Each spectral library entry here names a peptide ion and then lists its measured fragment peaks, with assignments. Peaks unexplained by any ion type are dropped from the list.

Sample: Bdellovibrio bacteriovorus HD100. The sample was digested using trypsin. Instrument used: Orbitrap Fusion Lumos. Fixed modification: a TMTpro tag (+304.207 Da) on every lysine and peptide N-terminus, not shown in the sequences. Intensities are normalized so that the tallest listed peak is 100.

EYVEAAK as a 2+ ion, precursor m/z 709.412
305.214   26% cleaved tag
406.262   13% a1
434.256   100% b1
451.319   66% y1
522.355   52% y2
569.324   12% a2
593.393   68% y3
597.319   76% b2
668.392   18% a3
696.387   68% b3
704.420   8% y4-H2O
722.435   61% y4
821.503   29% y5
825.430   94% b4
896.465   71% b5
967.502   48% b6
Probability correct: 0.99

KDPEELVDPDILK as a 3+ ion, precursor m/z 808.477
305.214   15% cleaved tag
426.774   100% b2++
451.319   66% y1
564.403   32% y2
604.344   63% b5++
660.885   46% b6++
677.487   28% y3
710.419   22% b7++
767.933   99% b8++
792.516   10% y4
852.547   23% b2
873.974   22% b10++
889.567   76% y5
1004.593   23% y6
1571.870   17% y11
Probability correct: 0.99